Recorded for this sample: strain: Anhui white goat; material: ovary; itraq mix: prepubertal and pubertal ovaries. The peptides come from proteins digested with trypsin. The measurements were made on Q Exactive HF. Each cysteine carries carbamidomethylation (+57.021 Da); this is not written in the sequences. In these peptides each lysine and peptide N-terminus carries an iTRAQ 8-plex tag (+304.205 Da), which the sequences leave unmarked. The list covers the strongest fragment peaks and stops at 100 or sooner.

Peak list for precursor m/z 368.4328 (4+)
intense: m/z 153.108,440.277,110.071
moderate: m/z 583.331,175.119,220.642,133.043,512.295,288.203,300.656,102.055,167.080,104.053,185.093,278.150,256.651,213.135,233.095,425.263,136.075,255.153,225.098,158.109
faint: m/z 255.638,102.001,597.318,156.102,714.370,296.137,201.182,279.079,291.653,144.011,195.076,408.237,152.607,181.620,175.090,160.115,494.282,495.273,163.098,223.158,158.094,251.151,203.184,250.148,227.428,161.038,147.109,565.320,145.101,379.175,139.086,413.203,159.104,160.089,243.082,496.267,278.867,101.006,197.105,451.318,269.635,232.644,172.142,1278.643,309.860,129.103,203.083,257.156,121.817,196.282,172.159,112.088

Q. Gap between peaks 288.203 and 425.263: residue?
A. The step is 137.060; histidine (H) has residue mass 137.059 and matches it.

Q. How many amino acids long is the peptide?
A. The peptide is 9 residues long.

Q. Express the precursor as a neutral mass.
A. Multiplying (m/z − 1.00728) by 4 gives a neutral mass of 1469.702 Da.

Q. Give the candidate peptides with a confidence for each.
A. CYEMASHLR
Probability correct: 0.99
Other possibilities: none

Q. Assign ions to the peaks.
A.
- imm. H, 110.071
- y(5), 583.331
- y(1), 175.119
- imm. C(cam), 133.043
- y(4), 512.295
- y(2), 288.203
- imm. E, 102.055
- imm. M, 104.053
- y(4)(2+), 256.651
- y(3)(2+), 213.135
- y(3), 425.263
- imm. Y, 136.075
- y(6), 714.370
- internal ASH, 296.137
- y(3)-NH3, 408.237
- y(4)-H2O, 494.282
- y(1)-NH3, 158.094
- y(5)-H2O, 565.320
- y(7)-H2O(2+), 413.203
- imm. R-NH3, 112.088

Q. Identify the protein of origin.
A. Profilin (PFN1, A0A452G587), residues 128 to 136.

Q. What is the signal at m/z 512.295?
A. Identity of m/z 512.295: y(4) - the last 4 residues (SHLR), charge 1+.

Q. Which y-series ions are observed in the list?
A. y1, y2, y3, y4, y5 and y6.